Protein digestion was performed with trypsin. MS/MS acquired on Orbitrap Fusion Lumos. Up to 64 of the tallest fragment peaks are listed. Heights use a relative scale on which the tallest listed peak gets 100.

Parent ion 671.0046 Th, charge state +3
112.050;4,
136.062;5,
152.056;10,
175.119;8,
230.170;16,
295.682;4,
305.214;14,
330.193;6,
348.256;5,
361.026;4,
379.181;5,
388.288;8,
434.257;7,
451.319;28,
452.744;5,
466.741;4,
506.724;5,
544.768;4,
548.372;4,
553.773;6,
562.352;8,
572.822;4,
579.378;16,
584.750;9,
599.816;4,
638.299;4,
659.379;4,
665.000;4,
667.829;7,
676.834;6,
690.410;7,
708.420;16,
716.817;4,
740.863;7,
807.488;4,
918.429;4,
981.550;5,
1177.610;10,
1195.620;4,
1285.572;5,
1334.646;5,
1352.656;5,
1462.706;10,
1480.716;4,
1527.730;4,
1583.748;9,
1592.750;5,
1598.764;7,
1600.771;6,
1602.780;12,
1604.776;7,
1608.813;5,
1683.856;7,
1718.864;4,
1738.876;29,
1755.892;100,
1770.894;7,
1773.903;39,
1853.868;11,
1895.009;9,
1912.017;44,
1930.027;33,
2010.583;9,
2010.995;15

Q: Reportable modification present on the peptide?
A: Yes, a TMTpro tag on the N-terminus, phosphorylation on S3 and a TMTpro tag on K12.

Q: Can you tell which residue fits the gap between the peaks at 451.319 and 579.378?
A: Gap 128.059: glutamine (Q), residue mass 128.059.

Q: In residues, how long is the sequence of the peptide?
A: Residues: 12.

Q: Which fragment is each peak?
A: 295.682 = b2^2+, 305.214 = intact tag, 330.193 = b3-98^2+, 379.181 = b3^2+, 434.257 = b1, 451.319 = y1, 466.741 = b6-98^2+, 506.724 = b6-18^2+, 553.773 = b8-98^2+, 562.352 = y2-17, 579.378 = y2, 659.379 = b3-98, 665.000 = precursor-18^3+, 667.829 = b10-98^2+, 690.410 = y3-18, 708.420 = y3, 716.817 = b10^2+, 807.488 = y4, 981.550 = y6, 1285.572 = b9-18, 1334.646 = b10-98, 1462.706 = b11-98, 2010.995 = precursor

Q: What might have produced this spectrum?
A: (+304.21)-ERS(+79.97)GSESSVEQK(+304.21), 98%

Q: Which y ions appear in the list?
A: y1, y2, y3, y4 and y6.

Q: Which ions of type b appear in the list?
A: b1, b2, b3 and b10.

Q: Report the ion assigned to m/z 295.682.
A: m/z 295.682 = b2^2+; the first 2 residues (ER), charge 2+.